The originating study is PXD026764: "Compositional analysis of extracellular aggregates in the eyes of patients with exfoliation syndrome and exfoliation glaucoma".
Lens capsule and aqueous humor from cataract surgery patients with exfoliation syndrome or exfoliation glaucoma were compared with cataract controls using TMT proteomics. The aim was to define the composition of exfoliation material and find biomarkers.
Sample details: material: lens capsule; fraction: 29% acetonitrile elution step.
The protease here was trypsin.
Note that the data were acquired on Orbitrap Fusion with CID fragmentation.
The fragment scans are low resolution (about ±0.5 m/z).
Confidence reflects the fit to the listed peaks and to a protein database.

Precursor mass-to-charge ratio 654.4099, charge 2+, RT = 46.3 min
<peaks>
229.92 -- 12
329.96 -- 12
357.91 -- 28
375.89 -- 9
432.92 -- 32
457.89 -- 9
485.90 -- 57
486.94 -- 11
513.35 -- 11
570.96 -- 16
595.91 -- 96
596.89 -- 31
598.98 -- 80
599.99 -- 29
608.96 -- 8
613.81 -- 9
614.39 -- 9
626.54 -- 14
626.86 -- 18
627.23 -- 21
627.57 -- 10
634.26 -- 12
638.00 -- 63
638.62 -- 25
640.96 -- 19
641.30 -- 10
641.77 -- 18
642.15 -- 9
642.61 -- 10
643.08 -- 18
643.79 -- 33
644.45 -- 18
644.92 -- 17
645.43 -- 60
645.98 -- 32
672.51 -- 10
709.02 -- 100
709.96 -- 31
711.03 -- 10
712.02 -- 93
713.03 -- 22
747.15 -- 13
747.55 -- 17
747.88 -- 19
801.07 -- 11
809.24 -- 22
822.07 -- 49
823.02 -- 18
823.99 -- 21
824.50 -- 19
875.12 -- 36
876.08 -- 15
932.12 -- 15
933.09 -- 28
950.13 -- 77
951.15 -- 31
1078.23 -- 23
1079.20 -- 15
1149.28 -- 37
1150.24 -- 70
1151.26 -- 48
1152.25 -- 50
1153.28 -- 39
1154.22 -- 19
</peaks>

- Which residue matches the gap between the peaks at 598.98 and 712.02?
  The two peaks differ by 113.04; this matches leucine or isoleucine (L/I), residue mass 113.08.

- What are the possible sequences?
  (+229.16)-QQIIYGK(+229.16)
Reliability: fairly confident

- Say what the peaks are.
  {"329.96": "a1", "357.91": "b1 or y1-18", "375.89": "y1", "432.92": "y2", "457.89": "a2", "485.90": "b2", "486.94": "b2 13C", "570.96": "a3", "595.91": "y3", "596.89": "y3 13C", "598.98": "b3", "599.99": "b3 13C", "645.43": "prec-18(2+)", "709.02": "y4", "709.96": "y4 13C", "712.02": "b4", "713.03": "b4 13C", "822.07": "y5", "823.02": "y5 13C", "875.12": "b5", "876.08": "b5 13C", "932.12": "b6", "933.09": "y6-17", "950.13": "y6", "951.15": "y6 13C"}

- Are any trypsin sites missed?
  None were missed.

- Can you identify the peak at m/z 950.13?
  That's y6 at m/z 950.13, in other words the last 6 residues (QIIYGK), charge 1+.

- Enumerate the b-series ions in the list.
  b2, b3, b4, b5 and b6.

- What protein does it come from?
  Growth/differentiation factor 11 (GDF11, O95390), residues 389 to 395.